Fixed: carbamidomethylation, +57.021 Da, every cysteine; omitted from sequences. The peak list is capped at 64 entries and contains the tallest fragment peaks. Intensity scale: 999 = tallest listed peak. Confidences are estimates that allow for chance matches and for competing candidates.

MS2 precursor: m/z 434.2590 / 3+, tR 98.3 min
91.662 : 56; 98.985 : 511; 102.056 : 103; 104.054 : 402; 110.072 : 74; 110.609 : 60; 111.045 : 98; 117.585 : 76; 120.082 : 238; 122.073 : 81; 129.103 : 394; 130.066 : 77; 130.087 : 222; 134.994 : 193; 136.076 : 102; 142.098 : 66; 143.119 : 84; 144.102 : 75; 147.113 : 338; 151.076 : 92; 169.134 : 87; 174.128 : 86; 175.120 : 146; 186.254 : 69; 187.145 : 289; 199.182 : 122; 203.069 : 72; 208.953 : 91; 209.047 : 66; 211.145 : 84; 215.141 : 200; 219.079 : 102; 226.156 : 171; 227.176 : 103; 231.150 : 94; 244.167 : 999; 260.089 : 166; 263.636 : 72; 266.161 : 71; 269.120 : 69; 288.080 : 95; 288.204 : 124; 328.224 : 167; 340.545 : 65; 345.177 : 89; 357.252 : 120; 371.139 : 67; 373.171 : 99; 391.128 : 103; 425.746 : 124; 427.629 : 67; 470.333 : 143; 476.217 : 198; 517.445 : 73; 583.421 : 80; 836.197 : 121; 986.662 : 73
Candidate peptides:
1. MSDGILTIILPK 0.99
Modified residues: none; Elemental formula: C59H105N13O17S; Calculated mass: 1299.7472 Da; Precursor mass error: +6.1 ppm; Cleavages seen: 7 of 11; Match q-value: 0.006; Protein: Putative small heat shock protein (hsp, Q1PVQ3); Position in protein: 109-120; Stretches of unproven order: M1-S2, D3-G4, I5-T7
Labelled peaks: 147.11 (y(1)) | 244.17 (y(2)) | 357.25 (y(3)) | 470.33 (y(4)) | 583.42 (y(5)) | 219.08 (b(2)) | 391.13 (b(4)) | 129.10 (y(1)-H2O) | 130.09 (y(1)-NH3) | 226.16 (y(2)-H2O) | 260.09 (internal-SDG) | 328.22 (internal-ILT) | 373.17 (internal-SDGI) | 104.05 (imm. M)

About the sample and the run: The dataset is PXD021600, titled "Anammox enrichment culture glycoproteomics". Species listed for the study: Candidatus Kuenenia stuttgartensis and Candidatus Brocadia sapporoensis. The study characterises the surface-layer protein glycosylation of anammox bacteria, mainly Ca. Kuenenia stuttgartiensis, using a new untargeted glycoproteomics approach that bins glycan masses from high-resolution shotgun proteomics data. Enrichment culture biomass and a gel-isolated putative surface-layer protein of Ca. Brocadia sapporoensis were analysed. Sample details: material: enrichment culture biomass. The enzyme used for digestion was trypsin. The instrument in this experiment was Q Exactive; ions were fragmented by HCD.